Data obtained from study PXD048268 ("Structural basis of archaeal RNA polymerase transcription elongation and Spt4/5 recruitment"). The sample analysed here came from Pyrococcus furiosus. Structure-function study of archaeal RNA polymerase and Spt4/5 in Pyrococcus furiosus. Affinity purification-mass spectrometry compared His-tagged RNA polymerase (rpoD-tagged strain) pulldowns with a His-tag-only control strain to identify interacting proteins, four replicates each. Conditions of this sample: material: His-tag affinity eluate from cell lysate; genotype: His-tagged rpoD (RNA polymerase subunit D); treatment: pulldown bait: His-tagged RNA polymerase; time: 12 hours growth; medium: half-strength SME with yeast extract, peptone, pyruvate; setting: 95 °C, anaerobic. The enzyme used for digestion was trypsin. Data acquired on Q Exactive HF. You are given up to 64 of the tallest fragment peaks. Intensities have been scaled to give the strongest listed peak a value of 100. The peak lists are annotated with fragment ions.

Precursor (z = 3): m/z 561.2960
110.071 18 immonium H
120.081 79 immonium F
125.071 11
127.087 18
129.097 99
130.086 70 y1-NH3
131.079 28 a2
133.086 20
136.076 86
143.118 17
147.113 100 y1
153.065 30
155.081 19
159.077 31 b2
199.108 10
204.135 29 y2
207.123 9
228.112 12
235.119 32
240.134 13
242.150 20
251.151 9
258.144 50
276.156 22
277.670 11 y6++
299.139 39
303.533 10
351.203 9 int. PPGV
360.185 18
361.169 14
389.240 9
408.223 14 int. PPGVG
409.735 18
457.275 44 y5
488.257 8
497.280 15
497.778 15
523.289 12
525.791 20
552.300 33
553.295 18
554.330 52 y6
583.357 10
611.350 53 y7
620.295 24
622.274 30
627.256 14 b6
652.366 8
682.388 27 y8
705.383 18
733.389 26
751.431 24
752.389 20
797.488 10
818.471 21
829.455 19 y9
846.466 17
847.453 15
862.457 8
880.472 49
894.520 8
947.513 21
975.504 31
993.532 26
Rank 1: TGSM(ox)PHLLFAGPPGVGK
Chance of being right: 0.99
Other contenders: none close
Mods: oxidation on M4
Calculated mass: 1680.8658 Da
Precursor mass error: +0.2 ppm
Share of listed intensity explained: 36%
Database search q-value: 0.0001
Protein: Replication factor C small subunit (rfcS, Q8U4J3)
Position in protein: 43-59
Precursor neutral mass: 1680.866 Da